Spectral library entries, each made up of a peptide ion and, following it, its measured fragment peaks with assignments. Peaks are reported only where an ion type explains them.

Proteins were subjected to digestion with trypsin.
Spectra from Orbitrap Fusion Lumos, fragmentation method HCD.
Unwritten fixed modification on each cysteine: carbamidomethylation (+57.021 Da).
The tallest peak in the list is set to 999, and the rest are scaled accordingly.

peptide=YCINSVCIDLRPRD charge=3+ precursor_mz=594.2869
324.100 361 b2
328.694 222 y5^2
387.198 71 y3
572.298 95 y9^2
615.815 191 y10^2
656.381 160 y5
672.835 773 y11^2
729.377 999 y12^2
809.392 264 y13^2
Probability correct: 99%

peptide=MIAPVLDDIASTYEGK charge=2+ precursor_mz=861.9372
141.102 91 int. AP-28
169.096 138 int. AP
169.133 357 int. PV-28
197.128 484 int. PV
204.133 169 y2
217.136 999 a2
245.130 792 b2
268.165 155 int. APV
310.211 224 int. PVL
315.163 107 y3-18
316.168 328 b3
381.248 111 int. IAPV
425.237 167 int. PVLD
540.263 188 int. PVLDD
684.316 291 y6
704.351 857 y13^2
739.869 257 y14^2
755.353 366 y7
868.440 231 y8
983.468 192 y9
1098.489 527 y10
1211.572 587 y11
1310.642 209 y12
1407.694 300 y13
1478.722 157 y14
Probability correct: 99%

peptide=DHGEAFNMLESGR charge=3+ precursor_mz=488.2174
175.118 109 y1
232.139 136 y2
253.092 165 b2
319.172 343 y3
448.213 999 y4
510.192 143 b5
561.297 854 y5
657.260 175 b6
692.341 107 y6
771.304 367 b7
902.344 124 b8
Probability correct: 99%

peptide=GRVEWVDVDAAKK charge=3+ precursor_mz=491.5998
129.102 999 y1-18
130.086 222 y1-17
147.112 553 y1
159.091 171 immonium W
187.107 364 int. VD-28
215.101 177 int. VD
314.662 176 b5^2
417.280 214 y4
442.239 501 b4
532.306 410 y5
628.316 876 b5
631.374 275 y6
727.385 175 b6
746.399 683 y7
842.411 402 b7
1056.509 80 b9
Probability correct: 99%